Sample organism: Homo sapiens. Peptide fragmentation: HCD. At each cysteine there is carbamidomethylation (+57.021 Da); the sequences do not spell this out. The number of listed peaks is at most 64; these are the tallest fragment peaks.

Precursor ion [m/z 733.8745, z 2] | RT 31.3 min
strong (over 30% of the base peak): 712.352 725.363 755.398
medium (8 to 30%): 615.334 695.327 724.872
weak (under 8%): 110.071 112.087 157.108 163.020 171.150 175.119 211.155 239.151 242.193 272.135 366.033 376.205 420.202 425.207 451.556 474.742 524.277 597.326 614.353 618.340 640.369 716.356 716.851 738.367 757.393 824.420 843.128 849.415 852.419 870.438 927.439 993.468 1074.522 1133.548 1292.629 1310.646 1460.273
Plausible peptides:
1. RVHFGN[Deamidated]HVVMNR	very strong
PTMs: deamidation on N6
Formula: C63H99N23O16S
Calculated monoisotopic mass: 1465.7361 Da
Mass error: -1.1 ppm
Cleavages seen: 9 of 11
Precursor neutral mass: 1465.734 Da
Order taken from the database: V2-H3, M10-N11
Assignments:
755.398	y6
712.352	b6
725.363	parent-NH3(2+)
724.872	parent-H2O(2+)
695.327	b6-NH3
175.119	y1
474.742	b8(2+)
738.367	y6-NH3
1292.629	b11
425.207	b7(2+)
1310.646	y11
524.277	b9(2+)
927.439	y8
597.326	b5
1074.522	y9
239.151	b2-NH3
849.415	b7
420.202	y3
272.135	y2-NH3
110.071	imm H
376.205	b3-NH3
618.340	y5
112.087	imm R-NH3
157.108	y1-H2O